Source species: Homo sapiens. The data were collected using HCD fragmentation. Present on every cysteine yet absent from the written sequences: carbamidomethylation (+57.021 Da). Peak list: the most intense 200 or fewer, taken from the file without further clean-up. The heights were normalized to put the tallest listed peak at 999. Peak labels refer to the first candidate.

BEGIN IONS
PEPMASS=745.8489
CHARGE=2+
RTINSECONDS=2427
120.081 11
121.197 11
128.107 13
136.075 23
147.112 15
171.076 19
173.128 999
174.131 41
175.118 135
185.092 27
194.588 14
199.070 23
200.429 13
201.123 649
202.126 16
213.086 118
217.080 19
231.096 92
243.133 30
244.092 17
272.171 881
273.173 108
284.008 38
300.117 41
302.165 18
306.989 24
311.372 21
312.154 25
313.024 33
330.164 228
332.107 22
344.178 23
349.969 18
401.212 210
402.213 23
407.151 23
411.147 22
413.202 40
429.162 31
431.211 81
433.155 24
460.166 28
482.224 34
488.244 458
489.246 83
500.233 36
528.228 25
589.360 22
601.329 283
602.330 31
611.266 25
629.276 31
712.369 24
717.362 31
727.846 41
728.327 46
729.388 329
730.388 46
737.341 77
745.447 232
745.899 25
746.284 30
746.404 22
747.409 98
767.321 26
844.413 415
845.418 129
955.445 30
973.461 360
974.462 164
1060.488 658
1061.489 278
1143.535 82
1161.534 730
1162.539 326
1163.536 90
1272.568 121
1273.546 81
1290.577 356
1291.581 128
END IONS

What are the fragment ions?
[(175.118, "y1 +R"), (272.171, "y2 +P"), (401.212, "y3 +E"), (488.244, "y4 +S"), (601.329, "y5 +L"), (729.388, "y6 +Q"), (844.413, "y7 +D"), (973.461, "y8 +E"), (1060.488, "y9 +S"), (1161.534, "y10 +T"), (1290.577, "y11 +E"), (201.123, "b2 +SL"), (330.164, "b3 +E"), (431.211, "b4 +T"), (955.445, "y8-H2O"), (1272.568, "y11-H2O"), (1273.546, "y11-NH3"), (312.154, "b3-H2O"), (413.202, "b4-H2O"), (500.233, "b5-H2O"), (629.276, "b6-H2O"), (173.128, "a2"), (737.341, "parent-NH3++"), (199.070, "internal SE-H2O"), (213.086, "internal ET-H2O"), (217.080, "internal SE"), (231.096, "internal ET"), (243.133, "internal LE"), (244.092, "internal DQ"), (332.107, "internal SED"), (344.178, "internal LET"), (433.155, "internal TSED"), (460.166, "internal SEDQ"), (174.131, "a2 M+1"), (202.126, "b2 M+1"), (273.173, "y2 M+1"), (402.213, "y3 M+1"), (489.246, "y4 M+1"), (602.330, "y5 M+1"), (730.388, "y6 M+1"), (845.418, "y7 M+1"), (974.462, "y8 M+1"), (1061.489, "y9 M+1"), (1162.539, "y10 M+1"), (1163.536, "y10 M+2"), (1291.581, "y11 M+1")]

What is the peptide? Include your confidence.
SLETSEDQLSEPR
Probability correct: 99%

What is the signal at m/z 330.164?
The annotation at m/z 330.164 is b3, which stands for the first 3 residues (SLE), charge 1+.

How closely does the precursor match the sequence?
The mass error is -4.3 ppm, as the calculated m/z is 745.8521.

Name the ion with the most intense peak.
m/z: 173.128 | Ion: a2 | Description: the first 2 residues (SL), charge 1+, minus CO

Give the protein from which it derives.
Transmembrane protein 108 (TMEM108, Q6UXF1), residues 530 to 542.